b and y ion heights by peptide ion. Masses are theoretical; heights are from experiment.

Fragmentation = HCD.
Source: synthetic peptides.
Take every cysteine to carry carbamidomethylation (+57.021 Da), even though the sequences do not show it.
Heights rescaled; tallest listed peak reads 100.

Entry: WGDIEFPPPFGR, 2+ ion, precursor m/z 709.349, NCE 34
175.119 7 y1
232.140 2 y2
244.108 6 b2
335.687 4 y6 2+
359.135 30 b3
379.209 1 y3
472.219 2 b4
476.262 7 y4
573.314 17 y5
601.262 3 b5
670.367 100 y6
748.330 2 b6
817.436 38 y7
946.478 32 y8
1059.562 10 y9
1174.589 5 y10
1231.611 11 y11

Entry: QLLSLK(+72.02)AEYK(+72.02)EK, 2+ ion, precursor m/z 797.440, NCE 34
147.113 16 y1
242.150 62 b2
276.155 15 y2
355.234 41 b3
442.266 10 b4
476.271 50 y3
520.269 10 y7 2+
555.350 2 b5
576.811 3 y8 2+
639.335 54 y4
768.377 39 y5
839.415 100 y6
1039.531 88 y7
1118.609 4 b9
1152.615 32 y8
1239.647 78 y9
1352.731 53 y10
1465.815 4 y11

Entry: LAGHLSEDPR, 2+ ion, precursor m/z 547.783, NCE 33
175.119 10 y1
185.128 1 b2
242.150 1 b3
272.172 100 y2
379.209 13 b4
427.212 1 y7 2+
455.723 1 y8 2+
491.241 1 y9 2+
492.293 10 b5
579.325 2 b6
603.273 4 y5
708.367 1 b7
716.357 5 y6
823.394 19 b8
910.438 2 y8

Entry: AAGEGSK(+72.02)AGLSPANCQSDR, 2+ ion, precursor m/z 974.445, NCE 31
143.081 8 b2
175.119 100 y1
200.103 16 b3
290.146 24 y2
329.146 15 b4
377.178 18 y3
386.167 8 b5
473.199 2 b6
505.237 13 y4
673.315 28 b7
744.352 20 b8
786.360 10 b16 2+
914.458 17 b10
938.926 13 y18 2+
1001.490 12 b11
1147.516 2 y10
1204.537 41 y11
1773.771 2 b18

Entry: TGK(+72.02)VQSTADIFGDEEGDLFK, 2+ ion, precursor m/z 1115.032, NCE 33
147.113 12 y1
294.181 9 y2
359.193 100 b3
407.265 7 y3
458.261 14 b4
579.314 15 y5
708.356 14 y6
837.399 11 y7
952.426 7 y8
1009.447 30 y9
1156.516 30 y10
1269.600 16 y11
1384.627 12 y12
1455.664 13 y13
1556.712 9 y14
1643.744 24 y15
1771.802 6 y16

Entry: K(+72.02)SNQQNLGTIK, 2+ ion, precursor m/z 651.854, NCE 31
147.113 100 y1
260.197 12 y2
288.155 29 b2
361.245 13 y3
402.198 12 b3
418.266 45 y4
530.257 15 b4
531.350 11 y5
645.393 25 y6
658.315 11 b5
773.452 20 y7
901.510 18 y8
1015.553 59 y9

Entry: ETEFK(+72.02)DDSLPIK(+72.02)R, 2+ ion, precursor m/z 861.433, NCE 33
175.119 22 y1
231.098 9 b2
360.140 12 b3
375.235 12 y2
488.319 4 y3
507.209 2 b4
585.372 100 y4
698.456 16 y5
707.325 3 b5
785.488 37 y6
900.515 29 y7
1015.542 79 y8
1215.658 36 y9
1362.726 17 y10
1491.769 5 y11